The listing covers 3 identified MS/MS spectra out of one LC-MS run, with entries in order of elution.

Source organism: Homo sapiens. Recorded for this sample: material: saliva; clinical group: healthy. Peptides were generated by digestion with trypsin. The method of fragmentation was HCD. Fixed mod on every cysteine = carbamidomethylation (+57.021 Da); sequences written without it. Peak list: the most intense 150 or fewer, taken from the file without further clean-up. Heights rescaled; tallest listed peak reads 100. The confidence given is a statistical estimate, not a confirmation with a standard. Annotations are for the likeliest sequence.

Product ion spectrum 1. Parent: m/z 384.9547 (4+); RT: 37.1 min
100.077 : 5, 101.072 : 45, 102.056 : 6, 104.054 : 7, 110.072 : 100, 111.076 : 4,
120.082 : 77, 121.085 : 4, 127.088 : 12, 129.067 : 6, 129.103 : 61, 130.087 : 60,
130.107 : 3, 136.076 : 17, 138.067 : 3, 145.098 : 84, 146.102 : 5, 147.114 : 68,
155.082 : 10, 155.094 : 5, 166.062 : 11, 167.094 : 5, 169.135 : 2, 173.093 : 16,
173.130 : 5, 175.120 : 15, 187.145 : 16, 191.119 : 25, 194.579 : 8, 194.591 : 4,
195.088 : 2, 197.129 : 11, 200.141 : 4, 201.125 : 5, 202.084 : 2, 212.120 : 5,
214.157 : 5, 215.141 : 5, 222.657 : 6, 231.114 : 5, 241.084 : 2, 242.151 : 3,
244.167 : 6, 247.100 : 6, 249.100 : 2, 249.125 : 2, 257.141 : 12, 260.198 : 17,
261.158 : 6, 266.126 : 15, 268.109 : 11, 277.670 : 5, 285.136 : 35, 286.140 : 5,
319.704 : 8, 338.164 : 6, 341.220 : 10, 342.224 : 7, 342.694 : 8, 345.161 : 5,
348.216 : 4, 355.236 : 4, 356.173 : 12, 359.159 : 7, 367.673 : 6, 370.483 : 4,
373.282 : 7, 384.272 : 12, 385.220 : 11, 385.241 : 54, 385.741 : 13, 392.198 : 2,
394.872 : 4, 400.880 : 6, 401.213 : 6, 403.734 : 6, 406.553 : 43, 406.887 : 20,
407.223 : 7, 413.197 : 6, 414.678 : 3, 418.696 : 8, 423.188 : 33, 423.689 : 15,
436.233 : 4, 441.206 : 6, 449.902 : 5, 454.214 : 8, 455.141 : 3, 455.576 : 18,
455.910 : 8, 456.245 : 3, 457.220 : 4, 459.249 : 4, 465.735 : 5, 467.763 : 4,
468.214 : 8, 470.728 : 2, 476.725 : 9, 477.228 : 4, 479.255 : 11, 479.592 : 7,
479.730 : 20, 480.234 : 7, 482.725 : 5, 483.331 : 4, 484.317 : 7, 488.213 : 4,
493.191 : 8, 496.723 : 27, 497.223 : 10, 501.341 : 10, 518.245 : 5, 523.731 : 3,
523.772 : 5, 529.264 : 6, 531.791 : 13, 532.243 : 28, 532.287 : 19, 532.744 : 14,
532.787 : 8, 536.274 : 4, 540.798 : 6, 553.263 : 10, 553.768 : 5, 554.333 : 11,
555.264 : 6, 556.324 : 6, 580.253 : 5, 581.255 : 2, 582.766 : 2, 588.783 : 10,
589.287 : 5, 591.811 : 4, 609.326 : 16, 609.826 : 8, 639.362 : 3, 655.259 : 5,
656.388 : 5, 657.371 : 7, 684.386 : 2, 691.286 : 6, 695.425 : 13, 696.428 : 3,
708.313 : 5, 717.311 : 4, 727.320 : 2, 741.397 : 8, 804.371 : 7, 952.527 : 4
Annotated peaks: 101.072 -> immonium Q, 102.056 -> immonium E, 110.072 -> immonium H, 111.076 -> immonium H+i, 120.082 -> immonium F, 121.085 -> immonium F+i, 129.103 -> y1-H2O, 130.087 -> y1-NH3, 130.107 -> y1-H2O+i, 145.098 -> a2, 146.102 -> a2+i, 147.114 -> y1, 155.082 -> b2-H2O, 167.094 -> int(GH-CO), 173.093 -> b2, 187.145 -> y3²⁺, 195.088 -> int(GH), 214.157 -> int(QL-CO), 242.151 -> int(QL), 257.141 -> int(FH-CO), 260.198 -> y2, 266.126 -> int(HQ), 285.136 -> int(FH), 286.140 -> int(FH)+i, 319.704 -> y5²⁺, 348.216 -> y6²⁺, 355.236 -> int(QLL), 356.173 -> int(AFH), 373.282 -> y3, 403.734 -> y7-NH3²⁺, 406.553 -> y10³⁺, 406.887 -> y10³⁺+i, 407.223 -> y10³⁺+2i, 413.197 -> int(FHQ), 436.233 -> int(GHQL), 455.576 -> y11³⁺, 455.910 -> y11³⁺+i, 456.245 -> y11³⁺+2i, 457.220 -> b4, 467.763 -> y8-H2O²⁺, 479.255 -> y12³⁺, 479.592 -> y12³⁺+i, 483.331 -> y4-H2O, 484.317 -> y4-NH3, 501.341 -> y4, 531.791 -> y9-H2O²⁺, 532.287 -> y9-NH3²⁺, 532.787 -> y9-NH3²⁺+i, 540.798 -> y9²⁺, 582.766 -> b10²⁺, 609.326 -> y10²⁺, 609.826 -> y10²⁺+i, 695.425 -> y6, 696.428 -> y6+i, 952.527 -> y8
Rank 1: TAFHQEQGHQLLK
Confidence: near certain, 99%
Mods: none | From protein: Thiopurine S-methyltransferase (TPMT, P51580)

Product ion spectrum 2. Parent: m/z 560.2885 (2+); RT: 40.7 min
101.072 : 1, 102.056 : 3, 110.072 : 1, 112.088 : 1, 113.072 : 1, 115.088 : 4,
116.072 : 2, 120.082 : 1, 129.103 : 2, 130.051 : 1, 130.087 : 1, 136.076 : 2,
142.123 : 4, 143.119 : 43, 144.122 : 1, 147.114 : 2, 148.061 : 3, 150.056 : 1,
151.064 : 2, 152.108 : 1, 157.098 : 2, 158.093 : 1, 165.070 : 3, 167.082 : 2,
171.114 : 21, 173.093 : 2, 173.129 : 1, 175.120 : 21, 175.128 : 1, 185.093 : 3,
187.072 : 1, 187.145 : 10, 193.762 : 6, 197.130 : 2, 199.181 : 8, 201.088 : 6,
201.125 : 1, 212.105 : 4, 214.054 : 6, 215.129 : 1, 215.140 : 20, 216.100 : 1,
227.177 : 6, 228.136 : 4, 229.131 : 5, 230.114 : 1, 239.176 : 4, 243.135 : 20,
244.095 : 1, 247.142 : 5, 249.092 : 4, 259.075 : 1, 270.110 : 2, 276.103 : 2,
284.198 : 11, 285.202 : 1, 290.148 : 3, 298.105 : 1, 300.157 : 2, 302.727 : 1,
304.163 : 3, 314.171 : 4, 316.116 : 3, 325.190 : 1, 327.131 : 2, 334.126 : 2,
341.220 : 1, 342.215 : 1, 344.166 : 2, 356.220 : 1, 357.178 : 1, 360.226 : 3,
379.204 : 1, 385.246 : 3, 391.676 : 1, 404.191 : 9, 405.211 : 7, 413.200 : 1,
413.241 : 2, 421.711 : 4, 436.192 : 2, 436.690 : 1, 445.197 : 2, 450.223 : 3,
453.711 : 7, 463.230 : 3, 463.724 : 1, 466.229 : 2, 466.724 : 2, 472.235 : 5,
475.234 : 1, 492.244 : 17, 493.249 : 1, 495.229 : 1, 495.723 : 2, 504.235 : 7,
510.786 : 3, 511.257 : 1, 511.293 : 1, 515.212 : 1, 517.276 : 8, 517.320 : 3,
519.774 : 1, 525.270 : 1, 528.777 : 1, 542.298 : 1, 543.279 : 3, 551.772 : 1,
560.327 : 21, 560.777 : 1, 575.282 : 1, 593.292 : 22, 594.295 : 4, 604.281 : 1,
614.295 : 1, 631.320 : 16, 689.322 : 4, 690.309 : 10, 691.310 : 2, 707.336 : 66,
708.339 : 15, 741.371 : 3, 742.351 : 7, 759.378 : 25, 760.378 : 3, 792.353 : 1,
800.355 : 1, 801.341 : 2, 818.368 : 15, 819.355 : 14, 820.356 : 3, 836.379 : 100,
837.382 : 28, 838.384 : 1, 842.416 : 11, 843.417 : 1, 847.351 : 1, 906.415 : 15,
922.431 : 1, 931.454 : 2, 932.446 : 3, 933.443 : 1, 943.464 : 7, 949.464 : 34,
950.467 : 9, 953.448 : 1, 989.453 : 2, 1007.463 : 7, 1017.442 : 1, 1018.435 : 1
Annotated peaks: 102.056 -> immonium E, 112.088 -> immonium R-NH3, 143.119 -> a2, 144.122 -> a2+i, 158.093 -> y1-NH3, 171.114 -> b2, 175.120 -> y1, 199.181 -> int(LI-CO), 215.140 -> int(IE-CO), 216.100 -> int(NT), 227.177 -> int(LI), 243.135 -> int(IE), 244.095 -> int(EN), 284.198 -> b3, 285.202 -> b3+i, 304.163 -> y2, 356.220 -> int(LIE), 357.178 -> int(IEN), 385.246 -> a4, 405.211 -> y3, 413.241 -> b4, 466.229 -> y8-H2O²⁺, 466.724 -> y8-NH3²⁺, 475.234 -> y8²⁺, 492.244 -> y4, 493.249 -> y4+i, 551.772 -> parent-NH3²⁺, 575.282 -> y5-H2O, 593.292 -> y5, 594.295 -> y5+i, 689.322 -> y6-H2O, 690.309 -> y6-NH3, 691.310 -> y6-NH3+i, 707.336 -> y6, 708.339 -> y6+i, 818.368 -> y7-H2O, 819.355 -> y7-NH3, 820.356 -> y7-NH3+i, 836.379 -> y7, 837.382 -> y7+i, 838.384 -> y7+2i, 931.454 -> y8-H2O, 932.446 -> y8-NH3, 933.443 -> y8-NH3+i, 949.464 -> y8, 950.467 -> y8+i
Rank 1: GLIENTSTQ[+0.9840]R
Confidence: near certain, 99%
Mods: deamidation on Q9 | From protein: Envoplakin (EVPL, Q92817)

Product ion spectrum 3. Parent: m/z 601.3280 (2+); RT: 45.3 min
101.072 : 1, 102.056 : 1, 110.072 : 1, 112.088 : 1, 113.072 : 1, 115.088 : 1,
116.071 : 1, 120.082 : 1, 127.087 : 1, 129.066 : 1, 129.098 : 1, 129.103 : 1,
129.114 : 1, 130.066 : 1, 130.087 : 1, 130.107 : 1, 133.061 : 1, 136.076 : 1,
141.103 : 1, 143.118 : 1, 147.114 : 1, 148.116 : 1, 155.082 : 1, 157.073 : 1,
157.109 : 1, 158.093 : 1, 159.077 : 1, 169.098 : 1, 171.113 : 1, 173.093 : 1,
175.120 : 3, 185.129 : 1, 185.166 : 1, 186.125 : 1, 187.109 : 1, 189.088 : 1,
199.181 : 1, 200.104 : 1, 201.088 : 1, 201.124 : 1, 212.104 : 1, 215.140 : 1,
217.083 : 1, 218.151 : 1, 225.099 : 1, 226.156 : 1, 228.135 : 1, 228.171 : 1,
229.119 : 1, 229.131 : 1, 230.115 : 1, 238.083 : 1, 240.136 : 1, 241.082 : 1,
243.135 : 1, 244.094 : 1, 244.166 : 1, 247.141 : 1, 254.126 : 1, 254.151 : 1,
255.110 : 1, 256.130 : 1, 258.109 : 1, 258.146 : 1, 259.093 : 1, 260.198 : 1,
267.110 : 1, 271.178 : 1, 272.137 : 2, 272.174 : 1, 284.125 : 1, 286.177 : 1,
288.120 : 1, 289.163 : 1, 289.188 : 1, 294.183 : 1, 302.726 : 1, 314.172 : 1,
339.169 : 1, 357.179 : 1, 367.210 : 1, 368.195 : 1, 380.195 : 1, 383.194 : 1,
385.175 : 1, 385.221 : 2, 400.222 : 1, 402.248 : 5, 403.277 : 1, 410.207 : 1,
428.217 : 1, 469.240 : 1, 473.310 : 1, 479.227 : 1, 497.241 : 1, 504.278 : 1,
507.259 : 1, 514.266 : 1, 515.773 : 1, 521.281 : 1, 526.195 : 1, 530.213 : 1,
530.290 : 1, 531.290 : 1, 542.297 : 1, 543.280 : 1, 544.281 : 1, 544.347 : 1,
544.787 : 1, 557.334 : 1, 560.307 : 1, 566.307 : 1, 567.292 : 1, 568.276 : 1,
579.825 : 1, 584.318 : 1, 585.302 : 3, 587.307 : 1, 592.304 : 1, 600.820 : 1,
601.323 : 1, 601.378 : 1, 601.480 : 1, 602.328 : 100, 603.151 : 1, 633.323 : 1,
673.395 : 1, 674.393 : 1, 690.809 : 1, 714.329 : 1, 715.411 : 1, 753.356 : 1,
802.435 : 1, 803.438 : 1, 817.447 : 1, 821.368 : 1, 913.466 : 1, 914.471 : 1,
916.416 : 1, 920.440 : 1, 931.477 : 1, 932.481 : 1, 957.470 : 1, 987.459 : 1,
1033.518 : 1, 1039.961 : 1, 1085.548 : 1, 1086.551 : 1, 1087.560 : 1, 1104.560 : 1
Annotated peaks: 102.056 -> immonium E, 115.088 -> a1, 129.103 -> y1-H2O, 130.087 -> y1-NH3, 147.114 -> y1, 148.116 -> y1+i, 201.124 -> y2-NH3, 218.151 -> y2, 254.151 -> b2-NH3, 271.178 -> b2, 289.188 -> y3, 383.194 -> b3-NH3, 400.222 -> b3, 473.310 -> y5, 521.281 -> y10-H2O²⁺, 530.290 -> y10²⁺, 544.347 -> y6, 601.323 -> parent²⁺, 673.395 -> y7, 674.393 -> y7+i, 802.435 -> y8, 803.438 -> y8+i, 913.466 -> b8, 914.471 -> b8+i, 931.477 -> y9, 932.481 -> y9+i
Rank 1: [+43.0058]-VKEEEAALAAK
Confidence: near certain, 99%
Mods: carbamylation on the N-terminus | From protein: Periplakin (PPL, O60437)